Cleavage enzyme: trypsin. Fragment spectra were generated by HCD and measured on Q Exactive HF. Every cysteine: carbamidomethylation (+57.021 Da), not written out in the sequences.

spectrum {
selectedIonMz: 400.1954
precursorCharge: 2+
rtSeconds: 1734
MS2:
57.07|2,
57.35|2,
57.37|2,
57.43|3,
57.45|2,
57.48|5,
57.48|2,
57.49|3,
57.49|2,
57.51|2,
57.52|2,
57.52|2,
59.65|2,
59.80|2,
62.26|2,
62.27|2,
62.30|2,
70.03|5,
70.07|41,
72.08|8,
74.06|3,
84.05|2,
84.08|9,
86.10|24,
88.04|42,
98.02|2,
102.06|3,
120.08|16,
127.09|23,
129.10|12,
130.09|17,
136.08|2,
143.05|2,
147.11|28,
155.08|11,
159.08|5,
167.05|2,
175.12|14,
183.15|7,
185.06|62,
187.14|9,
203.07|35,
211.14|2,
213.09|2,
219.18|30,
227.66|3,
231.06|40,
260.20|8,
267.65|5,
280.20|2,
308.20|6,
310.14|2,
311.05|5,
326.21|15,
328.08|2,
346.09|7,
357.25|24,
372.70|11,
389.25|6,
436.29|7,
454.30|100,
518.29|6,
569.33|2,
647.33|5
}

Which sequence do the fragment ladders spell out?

Precursor neutral mass is 798.376 Da (m/z 400.1954, charge state 2+).

y series, C-terminal residue first, counted from water plus a proton (19.018):
y1 147.11: +128.09 = K
y2 260.20: +113.09 = L/I
y3 357.25: +97.05 = P
y4 454.30: +97.05 = P
y5 569.33: +115.03 = D
Subtracting the last y ion from MH+: 230.05 = tentatively D + D

b ladder (N-terminus first), start = proton (1.007):
b2 231.06: +230.05 = tentatively D + D
b3 346.09: +115.03 = D

Sequence with mass gaps: {230.05}DPPLK. Each L may be isoleucine.

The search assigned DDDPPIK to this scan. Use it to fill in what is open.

230.05 Da is DD, whose residues add up to 230.054.
Its calculated mass is 798.376 Da, and the precursor gives 798.376.

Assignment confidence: confident
What each peak is:
70.07: immonium P
84.08: immonium K-NH3
86.10: immonium L/I
88.04: a1
129.10: y1-H2O
130.09: y1-NH3
147.11: y1
183.15: internal PI-CO
203.07: a2
211.14: internal PI
213.09: internal DP
227.66: y4(2+)
231.06: b2
260.20: y2
308.20: internal PPI
310.14: internal DPP
328.08: b3-H2O
346.09: b3
357.25: y3
436.29: y4-H2O
454.30: y4
569.33: y5